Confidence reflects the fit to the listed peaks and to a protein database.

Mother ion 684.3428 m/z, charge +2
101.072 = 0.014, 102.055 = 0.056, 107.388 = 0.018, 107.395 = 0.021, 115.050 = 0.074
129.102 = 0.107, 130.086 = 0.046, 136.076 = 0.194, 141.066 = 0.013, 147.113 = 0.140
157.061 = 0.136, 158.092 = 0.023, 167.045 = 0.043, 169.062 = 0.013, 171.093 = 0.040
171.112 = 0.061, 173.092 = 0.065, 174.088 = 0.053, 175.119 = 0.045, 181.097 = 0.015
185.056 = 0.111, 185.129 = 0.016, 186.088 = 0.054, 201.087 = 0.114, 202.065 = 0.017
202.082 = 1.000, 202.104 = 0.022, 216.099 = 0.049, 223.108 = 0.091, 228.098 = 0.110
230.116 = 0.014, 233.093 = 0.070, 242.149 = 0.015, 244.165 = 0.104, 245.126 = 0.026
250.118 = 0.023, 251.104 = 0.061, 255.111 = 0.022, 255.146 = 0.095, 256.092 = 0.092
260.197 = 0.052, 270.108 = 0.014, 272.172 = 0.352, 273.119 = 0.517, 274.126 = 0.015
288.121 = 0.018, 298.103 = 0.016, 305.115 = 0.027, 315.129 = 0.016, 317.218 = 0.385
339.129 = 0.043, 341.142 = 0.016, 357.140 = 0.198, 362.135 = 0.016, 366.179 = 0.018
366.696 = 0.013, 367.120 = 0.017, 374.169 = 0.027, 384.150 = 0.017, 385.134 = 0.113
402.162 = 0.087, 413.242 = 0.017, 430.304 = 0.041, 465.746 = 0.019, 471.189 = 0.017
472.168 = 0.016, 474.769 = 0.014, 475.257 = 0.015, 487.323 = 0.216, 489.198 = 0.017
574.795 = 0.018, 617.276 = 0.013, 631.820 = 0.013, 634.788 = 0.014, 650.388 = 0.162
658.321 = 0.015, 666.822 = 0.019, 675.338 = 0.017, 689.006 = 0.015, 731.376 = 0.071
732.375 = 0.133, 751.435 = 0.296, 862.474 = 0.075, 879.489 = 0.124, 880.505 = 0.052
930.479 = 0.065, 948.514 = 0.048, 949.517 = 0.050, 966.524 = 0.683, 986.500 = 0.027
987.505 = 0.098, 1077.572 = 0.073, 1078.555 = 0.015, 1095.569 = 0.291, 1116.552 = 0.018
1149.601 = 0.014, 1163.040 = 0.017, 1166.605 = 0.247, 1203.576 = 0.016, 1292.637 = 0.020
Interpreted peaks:
b2 202.082
y9 966.524
b3 273.119
y3 317.218
y7 751.435
y10 1095.569
y11 1166.605
y5 487.323
immonium Y 136.076
y6 650.388
y1 147.113
y8 879.489
AE internal 201.087
b4-NH3 385.134
b2-NH3 185.056
y1-H2O 129.102
b3-NH3 256.092
b4 402.162
y8-NH3 862.474
AE-CO internal 173.092
GI internal 171.112
immonium E 102.055
NA internal 186.088
a2 174.088
y2 260.197
y9-H2O isotope 949.517
SQ internal 216.099
y9-H2O 948.514
y1-NH3 130.086
y4 430.304
a4 374.169
a3 245.126
NA-CO internal 158.092
b3-H2O 255.111
AES internal 288.121
y11-H2O^2+ 574.795
b5 489.198
b5-H2O 471.189
parent-H2O^2+ 675.338
b4-H2O 384.150
b5-NH3 472.168
NAE internal 315.129
y9-NH3^2+ 475.257
AES-H2O internal 270.108
immonium Q 101.072
y12-H2O^2+ 631.820
Putative peptide: SNAESQTYGIGLK (very high, 99%)
Formula: C58H94N16O22; Monoisotopic mass: 1366.6729 Da; Error: -1.3 ppm; Bonds covered: 11 of 12; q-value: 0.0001; Source protein: Electron transfer flavoprotein-ubiquinone oxidoreductase (PSYICH_LOCUS3853, A0A9P0CIP4); Observed mass: 1366.671 Da; Order not fixed by the main ion series: S1-N2

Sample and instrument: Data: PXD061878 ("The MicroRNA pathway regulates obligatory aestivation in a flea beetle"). Species sampled: Psylliodes chrysocephalus. Digestion protease: trypsin. Acquisition details: instrument Q Exactive, fragmentation HCD.